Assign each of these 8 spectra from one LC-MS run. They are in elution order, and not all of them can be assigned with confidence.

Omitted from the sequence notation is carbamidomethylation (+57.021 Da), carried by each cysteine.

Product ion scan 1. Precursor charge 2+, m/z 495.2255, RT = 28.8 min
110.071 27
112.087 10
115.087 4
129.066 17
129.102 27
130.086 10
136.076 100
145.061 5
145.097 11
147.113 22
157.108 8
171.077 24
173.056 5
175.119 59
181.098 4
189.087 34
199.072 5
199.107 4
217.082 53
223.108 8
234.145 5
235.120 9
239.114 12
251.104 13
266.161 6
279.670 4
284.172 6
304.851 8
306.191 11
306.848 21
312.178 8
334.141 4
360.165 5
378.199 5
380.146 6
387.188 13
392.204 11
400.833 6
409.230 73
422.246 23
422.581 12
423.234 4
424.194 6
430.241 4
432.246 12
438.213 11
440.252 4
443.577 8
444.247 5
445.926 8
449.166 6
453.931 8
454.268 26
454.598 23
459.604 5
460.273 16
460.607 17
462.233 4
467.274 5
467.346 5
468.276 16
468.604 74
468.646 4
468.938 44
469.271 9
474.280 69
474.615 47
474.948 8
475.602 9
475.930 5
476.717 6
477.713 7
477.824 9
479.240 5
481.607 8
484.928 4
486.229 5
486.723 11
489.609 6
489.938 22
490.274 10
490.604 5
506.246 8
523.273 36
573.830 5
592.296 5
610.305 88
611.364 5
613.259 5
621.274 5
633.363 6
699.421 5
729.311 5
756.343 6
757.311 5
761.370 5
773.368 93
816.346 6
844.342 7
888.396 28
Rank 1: TDYSNPHR
Posterior probability: 99%
Runners-up: none close
PTMs: none; Precursor mass error: +0.2 ppm; Protein match: Amidohydrolase family protein (GQ588_02675, A0A857DG61)
Fragment annotation:
ion	m/z
H immonium	110.071
R-NH3 immonium	112.087
Y immonium	136.076
y1-H2O	157.108
y1	175.119
a2	189.087
b2-H2O	199.072
b2	217.082
YS-CO internal	223.108
PH internal	235.120
YS internal	251.104
y2	312.178
b3	380.146
y6++	387.188
y3-NH3	392.204
y3	409.230
b4-H2O	449.166
y4-NH3	506.246
y4	523.273
y5-H2O	592.296
y5	610.305
y6-NH3	756.343
y6	773.368
y7	888.396

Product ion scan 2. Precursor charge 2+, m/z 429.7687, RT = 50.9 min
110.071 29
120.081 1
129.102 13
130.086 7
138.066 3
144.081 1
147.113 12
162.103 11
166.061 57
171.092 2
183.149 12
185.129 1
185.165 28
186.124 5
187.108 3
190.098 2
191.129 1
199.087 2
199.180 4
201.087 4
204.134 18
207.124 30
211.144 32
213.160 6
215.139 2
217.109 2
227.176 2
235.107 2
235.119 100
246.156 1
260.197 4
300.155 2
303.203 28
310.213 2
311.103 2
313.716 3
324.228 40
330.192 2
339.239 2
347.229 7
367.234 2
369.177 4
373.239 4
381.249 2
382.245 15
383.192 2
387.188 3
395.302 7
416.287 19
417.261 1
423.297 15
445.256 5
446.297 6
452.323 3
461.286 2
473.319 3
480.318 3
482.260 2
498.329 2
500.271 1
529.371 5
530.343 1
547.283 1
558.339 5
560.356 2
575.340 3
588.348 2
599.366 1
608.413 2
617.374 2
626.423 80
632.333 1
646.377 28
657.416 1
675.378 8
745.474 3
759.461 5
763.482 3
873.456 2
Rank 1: VIAEVSLK
Posterior probability: 90%
Runners-up: none close
PTMs: none; Precursor mass error: +0.7 ppm; Protein match: Sulfur carrier protein FdhD (fdhD, A0A857DJ45)
Fragment annotation:
ion	m/z
y1-H2O	129.102
y1-NH3	130.086
y1	147.113
a2	185.165
b2	213.160
y4-NH3++	215.139
y2	260.197
y3	347.229
y4	446.297
y5	575.340
y6	646.377
y7	759.461

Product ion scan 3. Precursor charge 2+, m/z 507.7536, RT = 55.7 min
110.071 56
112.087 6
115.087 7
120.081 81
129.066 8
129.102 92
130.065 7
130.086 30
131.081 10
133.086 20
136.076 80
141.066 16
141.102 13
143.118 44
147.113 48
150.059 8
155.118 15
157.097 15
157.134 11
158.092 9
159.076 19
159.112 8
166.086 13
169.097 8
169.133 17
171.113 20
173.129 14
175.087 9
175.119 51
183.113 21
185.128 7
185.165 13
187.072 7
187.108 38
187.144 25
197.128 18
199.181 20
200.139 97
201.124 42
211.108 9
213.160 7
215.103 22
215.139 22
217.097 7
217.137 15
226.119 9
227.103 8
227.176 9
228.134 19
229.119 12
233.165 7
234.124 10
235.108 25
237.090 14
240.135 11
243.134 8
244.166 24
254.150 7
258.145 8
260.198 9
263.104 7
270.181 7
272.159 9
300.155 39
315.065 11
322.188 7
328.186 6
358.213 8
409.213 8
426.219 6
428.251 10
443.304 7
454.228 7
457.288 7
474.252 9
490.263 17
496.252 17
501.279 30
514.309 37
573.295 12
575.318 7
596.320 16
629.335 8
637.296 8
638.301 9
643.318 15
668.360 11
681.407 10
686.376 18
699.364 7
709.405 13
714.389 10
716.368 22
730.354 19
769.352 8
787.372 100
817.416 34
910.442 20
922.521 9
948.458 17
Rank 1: NLGSFSSFR
Posterior probability: 99%
Runners-up: none close
PTMs: none; Precursor mass error: -0.4 ppm; Protein match: DUF4003 family protein (GQ588_14050, A0A857DLS9)
Fragment annotation:
ion	m/z
R-NH3 immonium	112.087
F immonium	120.081
y1-NH3	158.092
y1	175.119
a2	200.139
b2-NH3	211.108
b2	228.134
LGS-H2O internal	240.135
LGS internal	258.145
y2	322.188
y4	496.252
y5	643.318
y6	730.354
y7	787.372

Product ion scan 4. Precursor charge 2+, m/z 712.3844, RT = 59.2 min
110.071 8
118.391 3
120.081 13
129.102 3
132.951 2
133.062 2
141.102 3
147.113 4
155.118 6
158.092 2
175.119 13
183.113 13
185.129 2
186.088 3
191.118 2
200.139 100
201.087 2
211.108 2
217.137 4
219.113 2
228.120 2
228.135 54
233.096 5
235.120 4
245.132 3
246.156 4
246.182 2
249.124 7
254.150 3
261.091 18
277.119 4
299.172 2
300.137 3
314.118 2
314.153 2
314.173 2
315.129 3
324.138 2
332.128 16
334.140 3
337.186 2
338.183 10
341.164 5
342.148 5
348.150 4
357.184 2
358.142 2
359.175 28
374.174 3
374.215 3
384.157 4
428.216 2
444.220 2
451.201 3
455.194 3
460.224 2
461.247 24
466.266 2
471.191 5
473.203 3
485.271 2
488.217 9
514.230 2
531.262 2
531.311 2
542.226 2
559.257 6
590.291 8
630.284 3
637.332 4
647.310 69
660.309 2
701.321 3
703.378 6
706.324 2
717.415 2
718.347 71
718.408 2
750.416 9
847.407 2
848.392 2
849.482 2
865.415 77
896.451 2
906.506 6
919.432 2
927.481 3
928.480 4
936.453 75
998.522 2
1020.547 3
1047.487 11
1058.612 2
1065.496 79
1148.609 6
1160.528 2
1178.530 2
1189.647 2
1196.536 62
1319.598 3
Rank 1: HPMEVISVGDIVK
Posterior probability: 45%
Runners-up: HPMEVLSVGDIVK - 45%
Fragment annotation, taking the likeliest candidate:
ion	m/z
H immonium	110.071
y1-H2O	129.102
y1	147.113
b2	235.120
y2	246.182
b3-H2O	348.150
y5	531.311
p-H2O++	703.378
y7	717.415
b10-H2O	1047.487
y10	1058.612
b10	1065.496
y11	1189.647
Likely interfering peptide: NLMEAFAGESQAR (2+, m/z 712.34): y1 175.119, b2 228.135, y2 246.156, b3 359.175, y3 374.215, y4 461.247, b4 488.217, b5 559.257, y5 590.291, y6 647.310, b6 706.324, y7 718.347, y8 865.415, y9 936.453, y11 1196.536

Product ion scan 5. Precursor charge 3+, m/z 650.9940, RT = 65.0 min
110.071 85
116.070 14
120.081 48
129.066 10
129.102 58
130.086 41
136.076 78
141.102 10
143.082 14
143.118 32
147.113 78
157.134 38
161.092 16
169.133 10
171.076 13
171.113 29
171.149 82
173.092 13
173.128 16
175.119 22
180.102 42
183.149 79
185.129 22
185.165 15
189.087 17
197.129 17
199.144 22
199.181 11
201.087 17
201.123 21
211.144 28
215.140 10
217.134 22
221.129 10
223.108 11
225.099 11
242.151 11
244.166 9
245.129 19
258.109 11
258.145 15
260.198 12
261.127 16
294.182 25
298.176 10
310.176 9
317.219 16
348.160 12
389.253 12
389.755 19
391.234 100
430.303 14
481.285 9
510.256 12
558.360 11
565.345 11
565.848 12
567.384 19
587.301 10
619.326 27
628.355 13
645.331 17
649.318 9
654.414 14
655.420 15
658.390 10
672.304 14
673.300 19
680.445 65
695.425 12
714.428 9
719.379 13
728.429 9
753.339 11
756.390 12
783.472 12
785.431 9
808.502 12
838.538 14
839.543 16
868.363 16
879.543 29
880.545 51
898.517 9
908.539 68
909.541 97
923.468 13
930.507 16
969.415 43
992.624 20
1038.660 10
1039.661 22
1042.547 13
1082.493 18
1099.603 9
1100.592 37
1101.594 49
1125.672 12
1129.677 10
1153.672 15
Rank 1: VAESIQQLLTDQDAYEK
Posterior probability: 99%
Runners-up: none close
PTMs: none; Precursor mass error: +1.0 ppm; Protein match: UDP-N-acetylglucosamine 2-epimerase (non-hydrolyzing) (GQ588_14350, A0A857DL98)
Fragment annotation:
ion	m/z
y1-H2O	129.102
y1-NH3	130.086
Y immonium	136.076
a2	143.118
y1	147.113
b2	171.113
y2-H2O	258.145
y4	510.256
y6	753.339
b7	756.390
y7	868.363
y8	969.415
y9	1082.493

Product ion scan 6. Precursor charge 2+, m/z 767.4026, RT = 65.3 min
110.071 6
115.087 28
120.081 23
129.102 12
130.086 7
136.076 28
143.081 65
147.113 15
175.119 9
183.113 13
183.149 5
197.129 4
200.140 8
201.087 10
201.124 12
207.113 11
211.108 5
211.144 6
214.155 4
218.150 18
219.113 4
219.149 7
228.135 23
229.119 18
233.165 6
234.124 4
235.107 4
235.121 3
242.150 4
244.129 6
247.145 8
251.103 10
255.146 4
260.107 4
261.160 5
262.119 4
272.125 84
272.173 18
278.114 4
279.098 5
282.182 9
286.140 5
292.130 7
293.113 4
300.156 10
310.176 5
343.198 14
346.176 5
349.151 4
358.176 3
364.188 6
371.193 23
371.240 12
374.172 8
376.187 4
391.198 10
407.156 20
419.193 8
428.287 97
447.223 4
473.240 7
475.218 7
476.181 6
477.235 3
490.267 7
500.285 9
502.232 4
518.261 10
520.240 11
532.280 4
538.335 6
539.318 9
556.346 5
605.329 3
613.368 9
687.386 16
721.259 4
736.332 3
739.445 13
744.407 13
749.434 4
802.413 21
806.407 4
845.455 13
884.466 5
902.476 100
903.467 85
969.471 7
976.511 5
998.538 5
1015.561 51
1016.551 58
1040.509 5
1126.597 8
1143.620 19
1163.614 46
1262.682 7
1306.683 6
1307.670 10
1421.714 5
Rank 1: AAEVFLTDMQPLAK
Posterior probability: 99%
Runners-up: none close
PTMs: none; Precursor mass error: -0.1 ppm; Protein match: UDP-N-acetylmuramoylalanine--D-glutamate ligase (murD, A0A857DK51)
Fragment annotation:
ion	m/z
a2	115.087
F immonium	120.081
y1-H2O	129.102
y1-NH3	130.086
b2	143.081
y1	147.113
PL-CO internal	183.149
y2-H2O	200.140
AE internal	201.087
y2-NH3	201.124
EV-H2O internal	211.108
PL internal	211.144
y2	218.150
VF-CO internal	219.149
EV internal	229.119
FL-CO internal	233.165
a3	244.129
VF internal	247.145
MQ internal	260.107
FL internal	261.160
b3	272.125
PLA internal	282.182
AEV internal	300.156
a4	343.198
EVF-H2O internal	358.176
b4	371.193
EVF internal	376.187
y4	428.287
AEVF internal	447.223
TDMQ internal	476.181
FLTD internal	477.235
a5	490.267
b5	518.261
y5-NH3	539.318
y5	556.346
y6	687.386
y7	802.413
y8	903.467
y9-H2O	998.538
y9	1016.551
y10	1163.614
y11	1262.682
Likely interfering peptide: INYQIGTMIEVPR (2+, m/z 767.41): y1 175.119, b2 228.135, y2 272.173, y3 371.240, b3 391.198, y4 500.285, y5 613.368, y6 744.407, y7 845.455, y8 902.476, y9 1015.561, y10 1143.620, y11 1306.683

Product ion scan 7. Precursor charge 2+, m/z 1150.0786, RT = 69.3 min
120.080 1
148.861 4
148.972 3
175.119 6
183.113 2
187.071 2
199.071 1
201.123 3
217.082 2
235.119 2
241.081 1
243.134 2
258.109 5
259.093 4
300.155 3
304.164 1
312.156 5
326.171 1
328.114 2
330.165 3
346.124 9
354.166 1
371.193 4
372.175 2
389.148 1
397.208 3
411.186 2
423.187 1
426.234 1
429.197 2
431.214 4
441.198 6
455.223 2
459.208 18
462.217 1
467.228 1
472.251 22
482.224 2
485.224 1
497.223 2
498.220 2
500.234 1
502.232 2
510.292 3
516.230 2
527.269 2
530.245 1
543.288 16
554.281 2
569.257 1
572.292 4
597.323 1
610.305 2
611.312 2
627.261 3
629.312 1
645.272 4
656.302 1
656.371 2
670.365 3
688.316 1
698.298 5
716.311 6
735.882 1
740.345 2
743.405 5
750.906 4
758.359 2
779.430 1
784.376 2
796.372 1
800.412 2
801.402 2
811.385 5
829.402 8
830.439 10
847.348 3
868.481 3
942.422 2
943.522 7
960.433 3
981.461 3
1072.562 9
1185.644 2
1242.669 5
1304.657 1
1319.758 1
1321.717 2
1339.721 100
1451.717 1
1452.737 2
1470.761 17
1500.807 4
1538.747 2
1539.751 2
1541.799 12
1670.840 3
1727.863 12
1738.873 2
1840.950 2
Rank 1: LSEEIGEAMPGLEISSIAPAER
Posterior probability: 99%
Runners-up: none close
PTMs: none; Precursor mass error: +0.6 ppm; Protein match: Pyridoxal 5'-phosphate synthase subunit PdxS (pdxS, A0A857DED0)
Fragment annotation:
ion	m/z
y1	175.119
b2-H2O	183.113
GE internal	187.071
SE-H2O internal	199.071
b2	201.123
SE internal	217.082
EE-H2O internal	241.081
EI internal	243.134
GEA internal	258.109
EE internal	259.093
EIG internal	300.155
y2	304.164
b3-H2O	312.156
SEE-H2O internal	328.114
b3	330.165
SEE internal	346.124
EEI-H2O internal	354.166
IGEA internal	371.193
EEI internal	372.175
GEAM internal	389.148
PGLE internal	397.208
EEIG internal	429.197
a4	431.214
b4-H2O	441.198
y4-NH3	455.223
b4	459.208
y4	472.251
PGLEI internal	510.292
y5	543.288
b5-H2O	554.281
b5	572.292
PGLEIS internal	597.323
b6	629.312
y6	656.371
y13++	670.365
y14++	735.882
b7-H2O	740.345
y7	743.405
b7	758.359
b8-H2O	811.385
y8	830.439
b9-H2O	942.422
y9	943.522
b9	960.433
y10	1072.562
y11	1185.644
y12	1242.669
y13-H2O	1321.717
y13	1339.721
b14-H2O	1451.717
y14	1470.761
b15-H2O	1538.747
b15-H2O iso1	1539.751
y15	1541.799
y16	1670.840
y17	1727.863
y18	1840.950

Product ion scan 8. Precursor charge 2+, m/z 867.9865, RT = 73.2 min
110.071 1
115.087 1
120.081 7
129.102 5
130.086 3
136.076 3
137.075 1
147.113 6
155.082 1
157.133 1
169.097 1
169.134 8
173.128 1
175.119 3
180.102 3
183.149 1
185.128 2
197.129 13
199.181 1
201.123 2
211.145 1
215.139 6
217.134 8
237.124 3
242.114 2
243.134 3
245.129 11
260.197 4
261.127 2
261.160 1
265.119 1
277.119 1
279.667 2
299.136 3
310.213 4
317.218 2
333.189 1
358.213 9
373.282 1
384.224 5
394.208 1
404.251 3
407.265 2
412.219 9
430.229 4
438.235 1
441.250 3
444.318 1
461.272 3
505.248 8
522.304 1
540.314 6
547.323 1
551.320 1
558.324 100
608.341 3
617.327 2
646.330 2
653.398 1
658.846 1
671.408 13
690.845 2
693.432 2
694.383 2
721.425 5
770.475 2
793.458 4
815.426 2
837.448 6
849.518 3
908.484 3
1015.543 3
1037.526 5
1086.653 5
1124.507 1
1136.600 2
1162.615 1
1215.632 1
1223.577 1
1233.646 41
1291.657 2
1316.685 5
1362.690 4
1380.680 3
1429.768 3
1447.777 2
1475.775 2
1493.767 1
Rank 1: IRDTLTDSLFEAILK
Posterior probability: 90%
Runners-up: none close
PTMs: none; Precursor mass error: +1.2 ppm; Protein match: TrpR-like protein YerC/YecD (GQ588_11080, A0A857DKL5)
Fragment annotation:
ion	m/z
F immonium	120.081
y1-H2O	129.102
y1-NH3	130.086
y1	147.113
y2	260.197
y3	373.282
y4	444.318
b11++	646.330
b7	815.426
b9	1015.543
b10	1162.615
b11	1291.657
b12	1362.690
y13-H2O	1447.777
b13	1475.775

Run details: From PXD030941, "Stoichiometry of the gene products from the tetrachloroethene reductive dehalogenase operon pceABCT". The sample comes from Dehalobacter restrictus. Proteins were proteolysed with trypsin. Instrument: Orbitrap Exploris 480, HCD.